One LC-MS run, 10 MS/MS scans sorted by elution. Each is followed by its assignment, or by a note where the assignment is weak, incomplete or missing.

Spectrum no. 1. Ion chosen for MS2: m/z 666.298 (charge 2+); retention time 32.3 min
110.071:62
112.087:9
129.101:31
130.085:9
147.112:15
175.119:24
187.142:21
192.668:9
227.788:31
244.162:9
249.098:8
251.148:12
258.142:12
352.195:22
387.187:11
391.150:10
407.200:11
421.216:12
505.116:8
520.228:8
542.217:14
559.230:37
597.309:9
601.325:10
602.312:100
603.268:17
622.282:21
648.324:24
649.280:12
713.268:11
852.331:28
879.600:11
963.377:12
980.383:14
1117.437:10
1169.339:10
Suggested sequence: TLHQAC(cam)TDEEK
Certainty: near certain
Calculated mass: 1330.5823 Da | Share of listed intensity explained: 49% | Cleavages seen: 6 of 10 | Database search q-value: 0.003 | Residues whose order the peaks leave open: T1-L2, C6-T7, D8-E10
Fragment annotation:
110.071,Imm-H
129.101,y1-H2O+
130.085,y1-NH3+
147.112,y1+
187.142,a2+
251.148,internal LH
258.142,y2-H2O+
352.195,b3+
387.187,y3-H2O+
391.150,y6++
520.228,y4+
559.230,y9++
603.268,y5-H2O+
852.331,y7+
963.377,y8-NH3+
980.383,y8+
1117.437,y9+

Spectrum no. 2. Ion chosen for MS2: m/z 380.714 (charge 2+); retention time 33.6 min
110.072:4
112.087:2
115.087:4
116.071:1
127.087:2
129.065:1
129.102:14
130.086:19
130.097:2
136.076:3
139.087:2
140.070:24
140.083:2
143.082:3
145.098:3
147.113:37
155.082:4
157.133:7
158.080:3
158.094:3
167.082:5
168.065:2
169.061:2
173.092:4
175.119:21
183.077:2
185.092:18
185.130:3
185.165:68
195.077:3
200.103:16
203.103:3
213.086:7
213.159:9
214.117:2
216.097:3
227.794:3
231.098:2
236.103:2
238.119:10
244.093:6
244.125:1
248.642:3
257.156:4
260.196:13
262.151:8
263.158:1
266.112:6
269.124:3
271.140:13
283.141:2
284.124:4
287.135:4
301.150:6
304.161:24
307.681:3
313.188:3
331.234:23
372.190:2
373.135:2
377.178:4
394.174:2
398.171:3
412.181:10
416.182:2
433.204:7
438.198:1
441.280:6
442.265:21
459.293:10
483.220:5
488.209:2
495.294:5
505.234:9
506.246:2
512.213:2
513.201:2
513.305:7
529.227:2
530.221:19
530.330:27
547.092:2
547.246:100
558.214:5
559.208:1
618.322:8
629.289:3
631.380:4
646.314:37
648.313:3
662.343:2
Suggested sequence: ETAQALK
Certainty: likely
Other contenders: ETAQAIK (long shot)
Fragment annotation (top candidate):
129.102,y1-H2O+
130.086,y1-NH3+
147.113,y1+
203.103,a2+
213.086,b2-H2O+
231.098,b2+
257.156,y5-NH3++
260.196,y2+
271.140,internal AQA
283.141,internal TAQ-H2O
284.124,b3-H2O+
301.150,internal TAQ
307.681,y6-NH3++
313.188,internal QAL
331.234,y3+
372.190,internal TAQA
412.181,b4-H2O+
441.280,y4-H2O+
442.265,y4-NH3+
459.293,y4+
483.220,b5-H2O+
513.305,y5-NH3+
530.330,y5+
631.380,y6+

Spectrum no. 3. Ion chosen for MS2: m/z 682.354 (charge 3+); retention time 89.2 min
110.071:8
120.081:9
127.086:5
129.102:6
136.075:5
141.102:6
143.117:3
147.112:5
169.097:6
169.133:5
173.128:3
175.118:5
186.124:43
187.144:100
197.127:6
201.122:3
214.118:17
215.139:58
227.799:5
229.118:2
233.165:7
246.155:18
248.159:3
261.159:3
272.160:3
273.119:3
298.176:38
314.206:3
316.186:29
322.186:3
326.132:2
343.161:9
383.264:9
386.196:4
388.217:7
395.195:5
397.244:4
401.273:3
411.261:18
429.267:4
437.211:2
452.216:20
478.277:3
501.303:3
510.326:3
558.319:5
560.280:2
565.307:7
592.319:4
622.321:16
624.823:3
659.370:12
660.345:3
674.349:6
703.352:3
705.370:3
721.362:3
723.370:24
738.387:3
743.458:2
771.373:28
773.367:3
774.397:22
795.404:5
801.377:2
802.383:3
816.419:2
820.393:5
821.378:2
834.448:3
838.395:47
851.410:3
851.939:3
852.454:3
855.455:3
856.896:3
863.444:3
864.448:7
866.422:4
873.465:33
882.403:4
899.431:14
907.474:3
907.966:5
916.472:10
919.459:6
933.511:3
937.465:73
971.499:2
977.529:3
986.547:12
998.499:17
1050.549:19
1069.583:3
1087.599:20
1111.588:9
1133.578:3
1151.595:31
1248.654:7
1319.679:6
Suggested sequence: NVELNGVAHLVQPNQADAR
Certainty: near certain
Calculated mass: 2044.0450 Da | Share of listed intensity explained: 22% | Cleavages seen: 13 of 18 | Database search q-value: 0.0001 | Residues whose order the peaks leave open: N1-V2, G6-V7, P13-N14, Q15-D17
Fragment annotation:
110.071,Imm-H
175.118,y1+
186.124,a2+
214.118,b2+
246.155,y2+
322.186,internal AHL
326.132,b3-NH3+
343.161,b3+
478.277,internal HLVQ
560.280,y5+
565.307,b11-NH3++
624.823,y11++
660.345,y12++
738.387,y14++
771.373,y7+
795.404,y15++
882.403,y8-NH3+
899.431,y8+
907.474,y17-H2O++
907.966,y17-NH3++
916.472,y17++
998.499,y9+
1111.588,y10+
1248.654,y11+
1319.679,y12+

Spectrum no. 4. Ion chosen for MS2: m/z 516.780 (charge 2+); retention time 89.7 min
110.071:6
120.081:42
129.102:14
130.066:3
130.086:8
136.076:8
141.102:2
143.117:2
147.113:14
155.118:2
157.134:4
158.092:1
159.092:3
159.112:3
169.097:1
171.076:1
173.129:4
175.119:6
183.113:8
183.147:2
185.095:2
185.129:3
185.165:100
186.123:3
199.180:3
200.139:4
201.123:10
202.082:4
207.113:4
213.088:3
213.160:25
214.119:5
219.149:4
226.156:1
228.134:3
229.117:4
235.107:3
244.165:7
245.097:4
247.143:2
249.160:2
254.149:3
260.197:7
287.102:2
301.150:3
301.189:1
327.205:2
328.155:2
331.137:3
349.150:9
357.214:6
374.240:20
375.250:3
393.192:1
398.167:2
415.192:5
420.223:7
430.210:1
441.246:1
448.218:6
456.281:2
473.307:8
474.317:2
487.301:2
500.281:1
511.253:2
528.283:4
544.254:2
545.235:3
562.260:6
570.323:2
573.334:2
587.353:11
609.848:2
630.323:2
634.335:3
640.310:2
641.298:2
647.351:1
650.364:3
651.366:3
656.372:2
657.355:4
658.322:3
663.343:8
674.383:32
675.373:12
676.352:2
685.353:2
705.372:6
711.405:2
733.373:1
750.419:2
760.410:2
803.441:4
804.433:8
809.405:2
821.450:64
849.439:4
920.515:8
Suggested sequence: DLVALQMSR
Certainty: likely
Other contenders: MNALDLNLK isolated at M+1 (long shot)
Fragment annotation (top candidate):
158.092,y1-NH3+
175.119,y1+
201.123,a2+
229.117,b2+
393.192,y3+
634.335,y5+
705.372,y6+
804.433,y7+

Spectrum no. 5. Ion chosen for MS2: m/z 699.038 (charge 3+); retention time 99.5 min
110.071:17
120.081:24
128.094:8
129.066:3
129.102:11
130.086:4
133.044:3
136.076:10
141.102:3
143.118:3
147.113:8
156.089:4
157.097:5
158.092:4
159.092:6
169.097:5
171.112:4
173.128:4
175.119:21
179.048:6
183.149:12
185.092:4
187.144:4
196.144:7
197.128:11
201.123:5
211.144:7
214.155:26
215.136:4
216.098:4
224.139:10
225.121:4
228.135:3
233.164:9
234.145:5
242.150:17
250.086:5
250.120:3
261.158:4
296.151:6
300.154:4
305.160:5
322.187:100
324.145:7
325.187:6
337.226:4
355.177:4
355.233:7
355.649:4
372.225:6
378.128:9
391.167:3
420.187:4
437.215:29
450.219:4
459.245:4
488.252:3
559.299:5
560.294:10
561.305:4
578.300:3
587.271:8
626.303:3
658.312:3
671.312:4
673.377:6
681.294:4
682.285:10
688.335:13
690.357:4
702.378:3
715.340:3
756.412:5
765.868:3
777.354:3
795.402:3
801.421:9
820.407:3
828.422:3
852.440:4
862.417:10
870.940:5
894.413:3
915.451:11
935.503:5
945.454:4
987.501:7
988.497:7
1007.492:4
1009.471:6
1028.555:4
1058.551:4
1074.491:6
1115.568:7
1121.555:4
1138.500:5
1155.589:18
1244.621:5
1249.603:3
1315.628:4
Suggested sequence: QLIPLNTAESLSLQHSESK
Certainty: near certain
Calculated mass: 2094.0957 Da | Share of listed intensity explained: 24% | Cleavages seen: 13 of 18 | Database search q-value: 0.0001 | Residues whose order the peaks leave open: Q1-L2, P4-L5, N6-T7, S10-L11, S16-E17
Fragment annotation:
110.071,Imm-H
129.102,y1-H2O+
130.086,y1-NH3+
147.113,y1+
214.155,a2+
224.139,b2-H2O+
225.121,b2-NH3+
234.145,y2+
242.150,b2+
325.187,internal PLN
337.226,b3-H2O+
355.233,b3+
450.219,y4+
587.271,y5+
715.340,y6+
765.868,y14++
828.422,y7+
862.417,y16-NH3++
870.940,y16++
915.451,y8+
1115.568,y10+
1244.621,y11+
1315.628,y12+
Looks chimeric with: PSQMEHAMETMM(ox)LTFHR, 3+, precursor 698.31. Ions: y1+ 175.119, b2+ 185.092, y3+ 459.245, y4+ 560.294, y5+ 673.377, y6+ 820.407

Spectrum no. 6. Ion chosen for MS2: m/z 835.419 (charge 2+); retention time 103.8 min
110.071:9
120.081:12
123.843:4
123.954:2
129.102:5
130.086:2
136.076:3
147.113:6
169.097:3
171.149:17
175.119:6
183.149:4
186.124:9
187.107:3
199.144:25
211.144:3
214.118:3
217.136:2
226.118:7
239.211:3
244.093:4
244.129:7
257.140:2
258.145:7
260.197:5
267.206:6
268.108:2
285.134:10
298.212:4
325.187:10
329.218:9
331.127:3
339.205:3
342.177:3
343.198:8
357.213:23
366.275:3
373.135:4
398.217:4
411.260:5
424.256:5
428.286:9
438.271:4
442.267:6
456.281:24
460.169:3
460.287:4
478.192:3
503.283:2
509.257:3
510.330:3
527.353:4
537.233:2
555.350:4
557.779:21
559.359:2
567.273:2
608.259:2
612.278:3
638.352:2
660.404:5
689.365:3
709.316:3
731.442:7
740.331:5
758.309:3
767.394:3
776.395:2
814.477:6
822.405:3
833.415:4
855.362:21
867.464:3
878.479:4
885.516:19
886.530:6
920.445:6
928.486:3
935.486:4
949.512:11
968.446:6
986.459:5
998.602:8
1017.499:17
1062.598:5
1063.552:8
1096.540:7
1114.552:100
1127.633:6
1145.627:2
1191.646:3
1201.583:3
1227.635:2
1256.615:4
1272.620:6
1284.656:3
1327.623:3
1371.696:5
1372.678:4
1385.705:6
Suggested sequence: FSNEEIAM(ox)ATVTALR isolated at M+1
Certainty: very likely
Calculated mass: 1667.8189 Da | Share of listed intensity explained: 14% | Cleavages seen: 9 of 14 | Residues whose order the peaks leave open: F1-E4, T12-L14
Fragment annotation:
120.081,Imm-F
175.119,y1+
460.287,y4+
478.192,b4+
559.359,y5+
660.404,y6+
731.442,y7+
814.477,y8-CH4SO+
878.479,y8+
885.516,y9-CH4SO+
949.512,y9+
998.602,y10-CH4SO+
1062.598,y10+
1191.646,y11+
Looks chimeric with: VVVSGLPPSGSWQDLK, 2+, precursor 834.95. Ions: y1+ 147.113, b2+ 199.144, y2+ 260.197, b3+ 298.212, b5+ 442.267, y4+ 503.283, b6+ 555.350, y5+ 689.365, y6+ 776.395, y7+ 833.415, y8+ 920.445, y9+ 1017.499, y10+ 1114.552, y11+ 1227.635, y12+ 1284.656, y13+ 1371.696

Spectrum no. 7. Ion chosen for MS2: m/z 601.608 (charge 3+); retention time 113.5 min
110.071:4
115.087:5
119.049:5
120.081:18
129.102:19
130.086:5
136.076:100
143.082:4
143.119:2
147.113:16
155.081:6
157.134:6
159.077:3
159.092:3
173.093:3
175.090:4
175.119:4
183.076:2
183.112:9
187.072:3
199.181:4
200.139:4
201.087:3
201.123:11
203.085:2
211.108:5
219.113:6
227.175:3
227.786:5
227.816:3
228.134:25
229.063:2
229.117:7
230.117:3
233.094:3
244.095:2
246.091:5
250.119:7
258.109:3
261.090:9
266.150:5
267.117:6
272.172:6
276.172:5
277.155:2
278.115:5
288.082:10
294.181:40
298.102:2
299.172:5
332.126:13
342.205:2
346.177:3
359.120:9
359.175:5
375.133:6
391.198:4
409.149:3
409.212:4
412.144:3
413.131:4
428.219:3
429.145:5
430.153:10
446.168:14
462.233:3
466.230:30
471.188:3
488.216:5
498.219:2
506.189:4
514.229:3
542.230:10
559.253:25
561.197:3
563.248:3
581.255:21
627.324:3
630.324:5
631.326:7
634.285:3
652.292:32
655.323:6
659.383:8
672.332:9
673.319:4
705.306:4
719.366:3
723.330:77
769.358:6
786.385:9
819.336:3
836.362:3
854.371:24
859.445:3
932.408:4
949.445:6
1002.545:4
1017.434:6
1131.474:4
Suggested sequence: LNMEAINYMAADGDFK
Certainty: near certain
Calculated mass: 1801.8015 Da | Share of listed intensity explained: 76% | Cleavages seen: 14 of 15 | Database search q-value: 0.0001 | Residues whose order the peaks leave open: L1-N2
Fragment annotation:
115.087,internal AA-CO
120.081,Imm-F
129.102,y1-H2O+
130.086,y1-NH3+
136.076,Imm-Y
143.082,internal AA
147.113,y1+
159.077,internal AD-CO
173.093,internal EA-CO
175.090,internal MA-CO
183.076,internal EA-H2O
187.072,internal AD
200.139,a2+
201.087,internal EA
203.085,internal MA
211.108,b2-NH3+
228.134,b2+
233.094,internal ME-CO
244.095,internal ADG
246.091,internal NM
250.119,internal NY-CO
258.109,internal AAD
261.090,internal ME
276.172,y2-H2O+
277.155,y2-NH3+
278.115,internal NY
288.082,internal DGD
294.181,y2+
299.172,internal AIN
332.126,internal MEA
359.120,internal ADGD
359.175,b3+
375.133,internal NME
391.198,y3-H2O+
409.212,y3+
446.168,internal NMEA
462.233,internal AINY
466.230,y4+
471.188,b4-NH3+
488.216,b4+
542.230,b5-NH3+
559.253,b5+
563.248,y5-H2O+
581.255,y5+
634.285,y6-H2O+
652.292,y6+
672.332,b6+
723.330,y7+
769.358,b7-NH3+
786.385,b7+
836.362,y8-H2O+
854.371,y8+
949.445,b8+
1017.434,y9+
1131.474,y10+

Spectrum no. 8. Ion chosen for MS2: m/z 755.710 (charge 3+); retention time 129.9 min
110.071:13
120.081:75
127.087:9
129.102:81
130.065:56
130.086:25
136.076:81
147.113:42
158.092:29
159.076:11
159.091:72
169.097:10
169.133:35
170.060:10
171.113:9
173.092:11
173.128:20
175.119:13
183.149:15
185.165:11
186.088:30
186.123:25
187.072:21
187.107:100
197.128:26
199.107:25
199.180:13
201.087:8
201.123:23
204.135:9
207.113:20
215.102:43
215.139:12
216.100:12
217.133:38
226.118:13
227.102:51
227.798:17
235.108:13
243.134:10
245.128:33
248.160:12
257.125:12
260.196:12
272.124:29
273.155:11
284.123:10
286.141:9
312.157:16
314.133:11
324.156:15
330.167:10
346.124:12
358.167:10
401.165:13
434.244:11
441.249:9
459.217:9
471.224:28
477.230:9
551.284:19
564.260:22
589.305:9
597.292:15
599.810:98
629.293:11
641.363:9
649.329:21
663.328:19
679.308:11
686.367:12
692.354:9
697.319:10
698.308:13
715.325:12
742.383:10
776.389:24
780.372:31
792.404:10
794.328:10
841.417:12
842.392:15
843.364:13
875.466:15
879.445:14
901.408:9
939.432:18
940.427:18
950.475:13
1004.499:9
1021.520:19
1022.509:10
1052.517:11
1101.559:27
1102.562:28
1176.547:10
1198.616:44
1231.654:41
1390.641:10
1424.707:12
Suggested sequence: DVGEPVPFPEPPESFAFYIK
Certainty: near certain
Calculated mass: 2264.1041 Da | Share of listed intensity explained: 42% | Cleavages seen: 12 of 19 | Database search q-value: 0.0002 | Residues whose order the peaks leave open: D1-V2, P5-V6, P7-F8, P9-E10, S14-F15, A16-Y18
Fragment annotation:
120.081,Imm-F
129.102,y1-H2O+
130.086,y1-NH3+
136.076,Imm-Y
147.113,y1+
187.107,a2+
215.102,b2+
260.196,y2+
272.124,b3+
284.123,internal GEP
286.141,internal VGE
314.133,internal PES
324.156,internal PEP
401.165,b4+
441.249,internal PVPF
471.224,internal PFPE
551.284,y9++
597.292,b6+
599.810,y10++
629.293,internal PPESFA
641.363,y5+
679.308,internal PESFAF
841.417,b8+
875.466,y7+
1004.499,y8+
1101.559,y9+
1102.562,y9+ isotope
1198.616,y10+
1390.641,b13+
1424.707,y12+

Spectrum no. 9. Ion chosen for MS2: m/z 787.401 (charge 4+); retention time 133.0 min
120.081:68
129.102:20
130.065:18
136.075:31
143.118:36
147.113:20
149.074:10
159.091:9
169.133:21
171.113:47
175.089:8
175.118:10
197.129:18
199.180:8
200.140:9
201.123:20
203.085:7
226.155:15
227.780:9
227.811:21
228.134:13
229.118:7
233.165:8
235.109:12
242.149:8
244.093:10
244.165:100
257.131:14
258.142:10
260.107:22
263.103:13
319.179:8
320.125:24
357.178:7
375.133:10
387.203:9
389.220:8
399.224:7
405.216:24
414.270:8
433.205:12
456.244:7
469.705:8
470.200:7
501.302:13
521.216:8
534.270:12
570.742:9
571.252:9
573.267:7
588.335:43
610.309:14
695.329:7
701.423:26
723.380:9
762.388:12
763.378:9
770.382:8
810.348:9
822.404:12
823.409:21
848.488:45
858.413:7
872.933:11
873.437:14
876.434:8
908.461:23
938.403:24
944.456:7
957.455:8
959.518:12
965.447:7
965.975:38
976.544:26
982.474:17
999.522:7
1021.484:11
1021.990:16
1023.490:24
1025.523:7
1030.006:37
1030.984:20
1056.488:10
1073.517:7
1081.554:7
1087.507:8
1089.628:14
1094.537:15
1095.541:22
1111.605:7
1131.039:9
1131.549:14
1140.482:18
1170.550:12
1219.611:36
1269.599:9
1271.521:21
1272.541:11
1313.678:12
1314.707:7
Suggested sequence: FDGILGMGYPHISVNNVLPVFDNLMQQK
Certainty: very likely
Calculated mass: 3145.5729 Da | Share of listed intensity explained: 21% | Cleavages seen: 8 of 27 | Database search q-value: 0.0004 | Residues whose order the peaks leave open: F1-D2, L5-N16, V17-L18, P19-V20, F21-L24, M25-Q27
Fragment annotation:
120.081,Imm-F
129.102,y1-H2O+
136.075,Imm-Y
147.113,y1+
235.109,a2+
258.142,y2-NH3+
263.103,b2+
320.125,b3+
405.216,a4+
433.205,b4+
534.270,y4+
610.309,y10++
858.413,b16++
1023.490,y8+
1170.550,b11-H2O+
1219.611,y10+

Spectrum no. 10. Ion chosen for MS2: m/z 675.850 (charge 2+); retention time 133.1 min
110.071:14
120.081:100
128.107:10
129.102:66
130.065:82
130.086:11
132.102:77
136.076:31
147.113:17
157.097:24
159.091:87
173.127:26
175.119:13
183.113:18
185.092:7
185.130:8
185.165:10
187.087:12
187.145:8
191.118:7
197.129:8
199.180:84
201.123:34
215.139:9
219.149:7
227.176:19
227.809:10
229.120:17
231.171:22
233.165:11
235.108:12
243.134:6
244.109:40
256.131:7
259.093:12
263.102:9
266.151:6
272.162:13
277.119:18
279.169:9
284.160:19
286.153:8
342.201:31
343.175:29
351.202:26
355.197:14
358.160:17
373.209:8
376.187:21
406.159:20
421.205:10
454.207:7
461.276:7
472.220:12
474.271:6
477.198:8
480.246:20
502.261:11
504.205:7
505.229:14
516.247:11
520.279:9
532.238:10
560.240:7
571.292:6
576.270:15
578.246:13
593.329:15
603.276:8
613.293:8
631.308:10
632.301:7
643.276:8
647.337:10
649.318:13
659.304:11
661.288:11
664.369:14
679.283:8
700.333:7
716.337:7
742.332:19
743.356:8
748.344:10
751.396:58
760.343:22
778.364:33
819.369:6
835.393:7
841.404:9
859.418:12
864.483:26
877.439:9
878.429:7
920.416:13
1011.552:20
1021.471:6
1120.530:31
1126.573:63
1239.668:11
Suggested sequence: VTTAFEEVWGVI
Certainty: near certain
Calculated mass: 1349.6867 Da | Share of listed intensity explained: 36% | Cleavages seen: 8 of 11 | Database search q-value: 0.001 | Residues whose order the peaks leave open: V1-T2, T3-A4, W9-G10
Fragment annotation:
120.081,Imm-F
132.102,y1+
159.091,Imm-W
173.127,a2+
183.113,b2-H2O+
201.123,b2+
231.171,y2+
284.160,b3-H2O+
343.175,internal VWG
355.197,b4-H2O+
358.160,internal EEV
373.209,b4+
406.159,internal FEE
472.220,internal EVWG
474.271,y4+
477.198,internal AFEE
502.261,b5-H2O+
505.229,internal FEEV
520.279,b5+
631.308,b6-H2O+
649.318,b6+
760.343,b7-H2O+
778.364,b7+
859.418,b8-H2O+
877.439,b8+
1120.530,b10+

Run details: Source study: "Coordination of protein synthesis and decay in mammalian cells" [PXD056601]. The analysed material came from Mus musculus. The study asks how changes in global protein synthesis rates alter protein degradation and dilution rates in mammalian cells. It combines live-cell imaging and modelling with label-free proteomics of mouse fibroblasts (NIH/3T3) and mouse embryonic stem cells (CGR8) treated with cycloheximide or DMSO vehicle. Peptides were produced with trypsin as the protease. Which instrument and fragmentation? Orbitrap Exploris 480 and HCD.